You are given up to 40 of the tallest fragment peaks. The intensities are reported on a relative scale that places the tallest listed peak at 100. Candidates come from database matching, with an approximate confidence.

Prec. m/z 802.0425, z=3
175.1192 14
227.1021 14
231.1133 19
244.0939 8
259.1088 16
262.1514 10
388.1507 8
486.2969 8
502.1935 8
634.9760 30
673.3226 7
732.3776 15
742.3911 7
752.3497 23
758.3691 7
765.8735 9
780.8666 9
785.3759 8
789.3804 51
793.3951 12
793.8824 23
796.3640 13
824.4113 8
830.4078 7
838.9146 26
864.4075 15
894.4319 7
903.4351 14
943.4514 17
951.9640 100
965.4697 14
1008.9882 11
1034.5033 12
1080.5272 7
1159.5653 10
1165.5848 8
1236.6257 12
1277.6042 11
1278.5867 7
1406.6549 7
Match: (-18.01)-EFENPEVPREDQQQQHQQR
Assignment confidence: 0.75
Fragment annotation: 175.1192 [y1], 824.4113 [y6], 789.3804 [y12++], 838.9146 [y13++], 903.4351 [y14++], 951.9640 [y15++], 1008.9882 [y16++], 259.1088 [b2], 388.1507 [b3], 502.1935 [b4], 780.8666 [y12-NH3++], 830.4078 [y13-NH3++], 894.4319 [y14-H2O++], 943.4514 [y15-NH3++], 231.1133 [a2], 796.3640 [parent-NH3+++], 227.1021 [int PE], 244.0939 [int EN]

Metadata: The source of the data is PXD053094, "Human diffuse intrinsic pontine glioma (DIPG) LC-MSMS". Organism: Homo sapiens. Experimental condition: material: anti-Flag immunoprecipitate from whole-cell lysate; extract: Flag affinity pull-down, SDS-PAGE gel bands. Enzymatic digestion was performed using trypsin. Fragmentation: HCD; instrument: Q Exactive HF.